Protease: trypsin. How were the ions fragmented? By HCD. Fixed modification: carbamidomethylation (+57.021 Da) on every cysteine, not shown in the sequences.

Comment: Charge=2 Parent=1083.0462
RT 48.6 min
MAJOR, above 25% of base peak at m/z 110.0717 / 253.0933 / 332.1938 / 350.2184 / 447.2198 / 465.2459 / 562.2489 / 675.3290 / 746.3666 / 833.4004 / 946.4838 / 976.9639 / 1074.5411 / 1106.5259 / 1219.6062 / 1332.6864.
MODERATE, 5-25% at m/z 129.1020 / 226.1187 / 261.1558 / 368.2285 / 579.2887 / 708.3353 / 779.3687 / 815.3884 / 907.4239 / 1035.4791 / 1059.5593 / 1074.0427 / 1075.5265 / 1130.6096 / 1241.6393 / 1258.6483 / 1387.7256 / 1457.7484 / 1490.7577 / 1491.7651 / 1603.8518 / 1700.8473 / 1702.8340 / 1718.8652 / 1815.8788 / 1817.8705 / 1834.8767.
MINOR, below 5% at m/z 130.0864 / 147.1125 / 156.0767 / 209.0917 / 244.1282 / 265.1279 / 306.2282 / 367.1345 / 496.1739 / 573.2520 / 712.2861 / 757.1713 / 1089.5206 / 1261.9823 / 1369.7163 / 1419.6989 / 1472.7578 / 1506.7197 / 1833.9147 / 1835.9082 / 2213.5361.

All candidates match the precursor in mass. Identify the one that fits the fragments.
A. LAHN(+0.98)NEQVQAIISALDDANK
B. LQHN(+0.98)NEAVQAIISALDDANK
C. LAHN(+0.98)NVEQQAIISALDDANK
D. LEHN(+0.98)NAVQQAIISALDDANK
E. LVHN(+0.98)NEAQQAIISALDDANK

E, peptide LVHN(+0.98)NEAQQAIISALDDANK. Ion types: b and y; matched: 22 for A, 22 for B, 23 for C, 23 for D and 31 for E.

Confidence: secure
What each peak is:
ion	m/z
y1	147.1125
y2	261.1558
y3	332.1938
y4	447.2198
y5	562.2489
y6	675.3290
y7	746.3666
y8	833.4004
y9	946.4838
y10	1059.5593
y11	1130.6096
y12	1258.6483
y14	1457.7484
y16	1700.8473
y17	1815.8788
y18++	976.9639
b3	350.2184
b4	465.2459
b5	579.2887
b6	708.3353
b7	779.3687
b8	907.4239
b9	1035.4791
b10	1106.5259
b11	1219.6062
b12	1332.6864
b13	1419.6989
b14	1490.7577
b15	1603.8518
b16	1718.8652
b17	1833.9147
y1-H2O	129.1020
y1-NH3	130.0864
y2-NH3	244.1282
y8-H2O	815.3884
y12-NH3	1241.6393
y13-NH3	1369.7163
b14-H2O	1472.7578
prec-H2O++	1074.0427
prec-NH3++	1074.5411
internal HN(+0.98)	253.0933
internal HN(+0.98)N	367.1345
immonium H	110.0717
b14 13C	1491.7651